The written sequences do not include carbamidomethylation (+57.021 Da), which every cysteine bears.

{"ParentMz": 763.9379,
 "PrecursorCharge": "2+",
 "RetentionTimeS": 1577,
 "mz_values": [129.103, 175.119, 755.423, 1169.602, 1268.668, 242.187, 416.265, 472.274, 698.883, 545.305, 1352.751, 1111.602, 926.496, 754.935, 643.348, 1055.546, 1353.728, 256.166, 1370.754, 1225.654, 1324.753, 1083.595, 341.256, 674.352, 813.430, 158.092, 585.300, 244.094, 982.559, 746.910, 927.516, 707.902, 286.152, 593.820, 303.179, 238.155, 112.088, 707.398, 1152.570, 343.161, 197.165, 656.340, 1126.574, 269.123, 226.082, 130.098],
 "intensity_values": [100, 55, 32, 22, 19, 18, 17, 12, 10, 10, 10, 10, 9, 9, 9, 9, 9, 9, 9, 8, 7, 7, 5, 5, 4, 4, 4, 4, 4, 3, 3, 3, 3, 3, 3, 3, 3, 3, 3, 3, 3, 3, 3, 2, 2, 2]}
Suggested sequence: LKVNELREELQR - almost certain
Modified residues: none | Formula: C65H115N21O21 | Monoisotopic mass: 1525.8576 Da | Backbone bonds with an ion: 9 of 11 | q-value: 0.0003 | Protein: Heterogeneous nuclear ribonucleoprotein U-like protein 1 (HNRNPUL1, Q9BUJ2) | Protein positions: 6-17 | Order taken from the database: N4-E5, L6-R7
Ions assigned: 175.119 -> y1, 755.423 -> parent-NH3++, 1169.602 -> y9-NH3, 1268.668 -> y10-NH3, 242.187 -> b2, 416.265 -> y3, 472.274 -> y7++, 698.883 -> y11-NH3++, 545.305 -> y4, 1352.751 -> b11, 1111.602 -> b9, 926.496 -> y7-NH3, 754.935 -> parent-H2O++, 643.348 -> y10++, 1055.546 -> y8-NH3, 1324.753 -> a11, 341.256 -> b3, 674.352 -> y5, 813.430 -> y6-NH3, 158.092 -> y1-NH3, 585.300 -> y9-NH3++, 244.094 -> NE internal, 982.559 -> b8, 707.902 -> y11++ M+1, 286.152 -> y2-NH3, 593.820 -> y9++, 303.179 -> y2, 112.088 -> imm(R-NH3), 707.398 -> y11++, 343.161 -> VNE internal, 656.340 -> y5-H2O, 226.082 -> NE-H2O internal

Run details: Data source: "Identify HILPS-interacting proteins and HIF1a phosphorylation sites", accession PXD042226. The sample is from Homo sapiens. Sample conditions: material: in vitro kinase reaction (recombinant GST-HIF1a); treatment: kinase: PLK1 T210D (active). The digestion used trypsin. Peptides were fragmented with HCD and the spectra were recorded on Q Exactive.